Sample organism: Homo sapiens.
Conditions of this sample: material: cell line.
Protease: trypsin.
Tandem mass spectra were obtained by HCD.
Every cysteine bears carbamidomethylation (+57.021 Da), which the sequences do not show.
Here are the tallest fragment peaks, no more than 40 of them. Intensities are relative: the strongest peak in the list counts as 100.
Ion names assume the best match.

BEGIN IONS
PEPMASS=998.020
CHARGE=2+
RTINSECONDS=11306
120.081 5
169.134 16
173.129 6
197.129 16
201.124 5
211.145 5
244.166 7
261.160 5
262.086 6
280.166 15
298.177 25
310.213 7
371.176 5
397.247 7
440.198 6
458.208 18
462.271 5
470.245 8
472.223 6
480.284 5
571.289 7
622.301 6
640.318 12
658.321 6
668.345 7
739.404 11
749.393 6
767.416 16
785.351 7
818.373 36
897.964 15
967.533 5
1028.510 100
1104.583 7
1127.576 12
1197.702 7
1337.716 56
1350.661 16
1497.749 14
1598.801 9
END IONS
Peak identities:
169.134  int. PV-28
173.129  a2
197.129  int. PV
201.124  b2
211.145  int. LP
244.166  y2
262.086  int. TC
280.166  b3-18
298.177  b3
310.213  int. LPV
371.176  int. CPL
397.247  b4
458.208  int. PVTC
470.245  int. CPLV
472.223  int. TCPL
480.284  b5-18
640.318  b6-18
658.321  b6
668.345  int. PVTCPL
818.373  y7
897.964  y16^2
967.533  b9
1028.510  y9
1127.576  y10
1337.716  y12
1497.749  y13
1598.801  y14
First choice: SLPVTCPLVPIPSCETPK (0.99)
Calculated monoisotopic mass: 1994.0217 Da | Matched intensity: 81% | Residues whose order the peaks leave open: S1-L2, P7-L8, P10-I11, P12-T16, P17-K18